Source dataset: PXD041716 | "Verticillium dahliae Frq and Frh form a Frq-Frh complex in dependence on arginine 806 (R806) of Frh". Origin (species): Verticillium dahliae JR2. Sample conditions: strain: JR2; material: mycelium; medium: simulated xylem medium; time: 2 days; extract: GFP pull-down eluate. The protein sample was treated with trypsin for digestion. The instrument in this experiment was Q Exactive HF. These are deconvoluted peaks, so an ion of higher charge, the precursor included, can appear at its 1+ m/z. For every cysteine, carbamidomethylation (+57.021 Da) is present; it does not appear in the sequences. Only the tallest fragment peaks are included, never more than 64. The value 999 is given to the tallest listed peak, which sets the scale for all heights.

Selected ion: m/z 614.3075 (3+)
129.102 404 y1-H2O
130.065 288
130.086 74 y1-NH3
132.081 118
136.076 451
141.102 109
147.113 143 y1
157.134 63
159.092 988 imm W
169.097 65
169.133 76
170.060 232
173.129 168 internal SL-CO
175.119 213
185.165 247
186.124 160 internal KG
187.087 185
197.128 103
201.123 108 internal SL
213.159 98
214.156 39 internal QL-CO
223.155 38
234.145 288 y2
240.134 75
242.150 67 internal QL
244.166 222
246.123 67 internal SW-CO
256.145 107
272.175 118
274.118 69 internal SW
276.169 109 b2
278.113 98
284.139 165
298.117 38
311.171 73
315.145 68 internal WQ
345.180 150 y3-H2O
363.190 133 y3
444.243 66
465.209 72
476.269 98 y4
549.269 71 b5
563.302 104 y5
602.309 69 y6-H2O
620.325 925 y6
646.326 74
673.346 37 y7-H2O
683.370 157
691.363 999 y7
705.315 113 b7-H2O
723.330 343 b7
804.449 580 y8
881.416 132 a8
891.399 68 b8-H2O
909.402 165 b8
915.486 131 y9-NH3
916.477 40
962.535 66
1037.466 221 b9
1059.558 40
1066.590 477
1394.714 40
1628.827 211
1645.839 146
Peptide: FKGSESSWQLAGSLESK [99%]
Modified residues: none; Formula: C81H125N21O28; Theoretical neutral mass: 1839.9003 Da; Precursor mass error: +0.2 ppm; Matched intensity: 61%; Bond coverage: 12 of 16; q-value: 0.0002; Source protein: Actin-related protein 2/3 complex subunit (BJF96_g8491, A0A2J8CNY7); Protein positions: 277-293; Neutral mass: 1839.901 Da; Order not shown by the fragments: F1-K2, G3-E5